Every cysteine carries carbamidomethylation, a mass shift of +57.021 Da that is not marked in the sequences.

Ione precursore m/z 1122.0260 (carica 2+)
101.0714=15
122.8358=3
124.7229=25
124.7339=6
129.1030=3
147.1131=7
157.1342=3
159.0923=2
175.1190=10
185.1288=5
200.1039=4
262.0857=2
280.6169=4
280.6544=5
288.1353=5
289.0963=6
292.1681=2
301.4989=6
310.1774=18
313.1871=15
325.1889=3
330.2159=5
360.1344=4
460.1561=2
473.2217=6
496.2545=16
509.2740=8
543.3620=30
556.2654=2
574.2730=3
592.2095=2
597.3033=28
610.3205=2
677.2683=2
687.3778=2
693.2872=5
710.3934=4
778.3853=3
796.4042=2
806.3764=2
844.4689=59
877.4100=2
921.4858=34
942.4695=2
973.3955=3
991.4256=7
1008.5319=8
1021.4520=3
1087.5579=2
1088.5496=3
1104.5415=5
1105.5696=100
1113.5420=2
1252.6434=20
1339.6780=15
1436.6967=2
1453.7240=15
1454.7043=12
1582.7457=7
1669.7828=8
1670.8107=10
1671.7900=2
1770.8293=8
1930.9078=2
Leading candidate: IAQCTSENSFPSPNITWYK, probability 0.99
Mods: only the fixed ones; Calculated monoisotopic mass: 2242.0365 Da; Precursor mass error: +0.4 ppm; Matched intensity: 66%
Labelled peaks: 1105.5696 y(9), 921.4858 y(7), 597.3033 y(4), 1252.6434 y(10), 310.1774 y(2), 496.2545 y(3), 313.1871 b(3), 1339.6780 y(11), 101.0714 immonium Q, 1453.7240 y(12), 1669.7828 y(14), 1008.5319 y(8), 509.2740 int. PSPNI, 1770.8293 y(15), 147.1131 y(1), 991.4256 b(9), 1582.7457 y(13), 289.0963 int. QC, 473.2217 b(4), 185.1288 b(2), 288.1353 int. TW, 360.1344 int. AQC, 710.3934 y(5), 200.1039 int. AQ, 1021.4520 y(17)-NH3^2, 157.1342 a(2), 973.3955 b(9)-H2O, 1088.5496 y(9)-NH3, 325.1889 int. PNI, 129.1030 y(1)-H2O, 574.2730 b(5), 292.1681 y(2)-H2O, 1436.6967 y(12)-NH3, 1087.5579 y(9)-H2O, 159.0923 immonium W, 262.0857 int. CT, 556.2654 b(5)-H2O, 877.4100 y(15)-NH3^2, 610.3205 int. PSPNIT

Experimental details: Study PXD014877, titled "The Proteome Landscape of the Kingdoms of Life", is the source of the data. Recorded for this sample: organism: Gallus gallus; fraction: high-pH fraction 7. The proteins had been digested by trypsin. MS instrument: Q Exactive | fragmentation: HCD.